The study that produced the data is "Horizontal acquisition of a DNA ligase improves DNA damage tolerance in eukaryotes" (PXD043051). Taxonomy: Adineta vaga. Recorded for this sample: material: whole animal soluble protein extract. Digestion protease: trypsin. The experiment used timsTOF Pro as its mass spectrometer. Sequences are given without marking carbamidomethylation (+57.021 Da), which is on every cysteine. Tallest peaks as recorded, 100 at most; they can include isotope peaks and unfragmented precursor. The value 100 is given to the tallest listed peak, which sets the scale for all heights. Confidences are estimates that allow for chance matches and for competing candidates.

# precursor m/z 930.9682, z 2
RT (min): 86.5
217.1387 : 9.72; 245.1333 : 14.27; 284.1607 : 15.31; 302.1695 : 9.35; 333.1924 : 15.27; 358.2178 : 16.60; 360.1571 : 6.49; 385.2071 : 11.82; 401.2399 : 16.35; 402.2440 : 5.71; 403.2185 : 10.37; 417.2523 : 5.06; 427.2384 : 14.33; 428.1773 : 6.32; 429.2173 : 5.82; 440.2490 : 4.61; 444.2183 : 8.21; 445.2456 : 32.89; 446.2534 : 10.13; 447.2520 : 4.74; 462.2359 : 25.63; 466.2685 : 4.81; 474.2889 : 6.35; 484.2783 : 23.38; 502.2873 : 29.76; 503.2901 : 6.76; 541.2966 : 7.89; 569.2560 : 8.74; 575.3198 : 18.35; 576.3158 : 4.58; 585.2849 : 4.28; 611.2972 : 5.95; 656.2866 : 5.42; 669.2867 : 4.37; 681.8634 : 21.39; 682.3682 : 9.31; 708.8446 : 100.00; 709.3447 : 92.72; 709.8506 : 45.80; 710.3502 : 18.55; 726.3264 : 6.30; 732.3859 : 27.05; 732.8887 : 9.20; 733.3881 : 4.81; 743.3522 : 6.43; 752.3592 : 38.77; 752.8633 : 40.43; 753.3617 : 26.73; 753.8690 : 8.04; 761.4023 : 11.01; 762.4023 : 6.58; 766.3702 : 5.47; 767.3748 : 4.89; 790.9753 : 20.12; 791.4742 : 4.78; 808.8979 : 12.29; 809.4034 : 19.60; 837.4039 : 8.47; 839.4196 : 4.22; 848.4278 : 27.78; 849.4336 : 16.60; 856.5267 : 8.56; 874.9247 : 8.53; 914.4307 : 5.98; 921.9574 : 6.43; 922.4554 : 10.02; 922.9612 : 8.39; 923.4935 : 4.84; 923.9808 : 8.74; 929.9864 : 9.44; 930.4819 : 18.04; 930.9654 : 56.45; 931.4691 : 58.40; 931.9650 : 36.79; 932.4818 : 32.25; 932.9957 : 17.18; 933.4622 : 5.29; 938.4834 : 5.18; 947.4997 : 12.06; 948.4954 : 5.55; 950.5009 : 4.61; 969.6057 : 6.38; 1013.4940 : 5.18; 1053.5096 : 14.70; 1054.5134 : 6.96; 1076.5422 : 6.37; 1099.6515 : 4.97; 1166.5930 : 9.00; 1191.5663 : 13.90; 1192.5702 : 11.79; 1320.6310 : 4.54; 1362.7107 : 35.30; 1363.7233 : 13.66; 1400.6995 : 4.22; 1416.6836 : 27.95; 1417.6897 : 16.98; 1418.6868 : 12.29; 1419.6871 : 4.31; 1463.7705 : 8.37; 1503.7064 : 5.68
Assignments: 708.84 -> y11++ | 709.34 -> y11++ isotope | 931.47 -> parent++ isotope | 930.97 -> parent++ | 709.85 -> y11++ 2nd isotope | 752.86 -> y12++ isotope | 752.36 -> y12++ | 931.97 -> parent++ 2nd isotope | 445.25 -> b4 | 1416.68 -> y11 | 848.43 -> y6 | 753.36 -> y12++ 2nd isotope | 462.24 -> y3 | 809.40 -> y13++ isotope | 710.35 -> y11++ 3rd isotope | 575.32 -> y4 | 1417.69 -> y11 isotope | 358.22 -> b3 | 849.43 -> y6 isotope | 333.19 -> y2 | 427.24 -> b4-H2O | 245.13 -> b2 | 1191.57 -> y9 | 808.90 -> y13++ | 1418.69 -> y11 2nd isotope | 947.50 -> y7 | 1192.57 -> y9 isotope | 761.40 -> y5 | 446.25 -> b4 isotope | 922.46 -> parent-NH3++ | 217.14 -> a2 | 569.26 -> internal-PQDEV | 922.96 -> parent-NH3++ isotope | 444.22 -> y3-H2O | 753.87 -> y12++ 3rd isotope | 762.40 -> y5 isotope | 743.35 -> y12-H2O++ | 921.96 -> parent-H2O++ | 1076.54 -> y8 | 428.18 -> internal-SPQD | 914.43 -> b8 | 429.22 -> internal-MLSP | 1503.71 -> y12 | 948.50 -> y7 isotope | 656.29 -> internal-PQDEVS | 1013.49 -> b9 | 417.25 -> a4 | 1419.69 -> y11 3rd isotope
Proposed sequence: LMLSPQDEVSWIEWK
ID confidence: firm, 99%
Modifications: none
Error: +4.9 ppm
Matched intensity: 64%
Bonds covered: 11 of 14
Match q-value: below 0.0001
Neutral mass: 1859.922 Da
Residues whose order the peaks leave open: L1-M2, P5-Q6, W14-K15